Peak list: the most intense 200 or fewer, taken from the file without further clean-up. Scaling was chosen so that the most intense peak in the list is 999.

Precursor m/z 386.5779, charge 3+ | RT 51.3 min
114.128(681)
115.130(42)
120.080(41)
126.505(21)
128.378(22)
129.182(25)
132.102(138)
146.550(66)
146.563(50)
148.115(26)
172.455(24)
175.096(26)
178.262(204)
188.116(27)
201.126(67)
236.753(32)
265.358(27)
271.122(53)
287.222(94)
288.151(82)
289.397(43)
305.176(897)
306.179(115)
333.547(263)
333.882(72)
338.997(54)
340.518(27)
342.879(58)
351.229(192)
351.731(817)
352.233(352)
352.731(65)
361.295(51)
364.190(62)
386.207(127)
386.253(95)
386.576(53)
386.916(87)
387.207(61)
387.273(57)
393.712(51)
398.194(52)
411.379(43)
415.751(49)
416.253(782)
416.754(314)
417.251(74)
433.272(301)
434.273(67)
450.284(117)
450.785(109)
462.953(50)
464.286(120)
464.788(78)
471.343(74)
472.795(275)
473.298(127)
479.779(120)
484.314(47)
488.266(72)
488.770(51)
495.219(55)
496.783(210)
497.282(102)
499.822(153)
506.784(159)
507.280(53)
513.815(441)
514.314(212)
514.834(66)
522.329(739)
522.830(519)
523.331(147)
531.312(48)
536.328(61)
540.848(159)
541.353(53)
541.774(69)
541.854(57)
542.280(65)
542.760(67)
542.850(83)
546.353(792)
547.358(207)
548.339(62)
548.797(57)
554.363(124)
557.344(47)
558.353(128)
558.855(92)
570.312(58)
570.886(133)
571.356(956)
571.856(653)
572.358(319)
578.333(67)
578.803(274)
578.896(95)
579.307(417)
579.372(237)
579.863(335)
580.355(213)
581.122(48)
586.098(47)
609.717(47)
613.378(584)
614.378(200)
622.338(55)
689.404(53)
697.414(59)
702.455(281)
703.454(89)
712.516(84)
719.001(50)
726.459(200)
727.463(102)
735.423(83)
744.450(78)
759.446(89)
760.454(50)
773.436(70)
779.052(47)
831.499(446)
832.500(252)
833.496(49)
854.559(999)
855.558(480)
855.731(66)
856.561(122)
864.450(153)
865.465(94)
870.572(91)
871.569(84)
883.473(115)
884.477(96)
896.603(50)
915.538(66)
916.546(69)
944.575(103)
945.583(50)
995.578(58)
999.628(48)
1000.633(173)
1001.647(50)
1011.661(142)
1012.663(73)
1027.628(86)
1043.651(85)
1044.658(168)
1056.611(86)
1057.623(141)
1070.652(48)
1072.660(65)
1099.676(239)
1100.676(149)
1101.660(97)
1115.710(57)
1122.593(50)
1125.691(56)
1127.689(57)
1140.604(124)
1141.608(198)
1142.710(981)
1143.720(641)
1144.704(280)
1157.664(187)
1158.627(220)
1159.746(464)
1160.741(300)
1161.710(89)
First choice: MRKIREIVL
How sure: 99%
Other contenders: -
Modified residues: none; Formula: C51H96N16O12S; Calculated monoisotopic mass: 1156.7114 Da; Bond coverage: 7 of 8; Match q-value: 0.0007; Protein match: CCR4-NOT transcription complex subunit 8 (CNOT8, Q9UFF9); Location: 24-32; Taxon: Homo sapiens
Labelled peaks:
854.559	z7
305.176	c2
351.731	c5^2
546.353	c4
416.253	c6^2
522.329	c8^2
613.378	z5
522.830	c8^2 13C
855.558	z7 13C
831.499	c6
513.815	b8^2
352.233	c5^2 13C
416.754	c6^2 13C
433.272	c3
702.455	c5
472.795	c7^2
832.500	c6 13C
514.314	b8^2 13C
547.358	c4 13C
614.378	z5 13C
726.459	z6
523.331	c8^2 13C2
1011.661	z8+H
132.102	y1
473.298	y4
856.561	z7 13C2
464.286	b7^2
306.179	c2 13C
944.575	c7
727.463	z6 13C
870.572	y7
703.454	c5 13C
1043.651	c8
871.569	y7 13C
288.151	b2
464.788	b7^2 13C
1012.663	z8+H 13C
434.273	c3 13C
352.731	c5^2 13C2
386.576	parent^3
271.122	b2-NH3
945.583	c7 13C

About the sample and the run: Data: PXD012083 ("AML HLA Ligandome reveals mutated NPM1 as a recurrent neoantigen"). Species of origin: Homo sapiens. Experimental condition: clinical group: acute myeloid leukemia; extract: HLA-bound peptides (immunoprecipitation). Proteolytic digestion was not part of the sample preparation. The experiment used EThcD for fragmentation.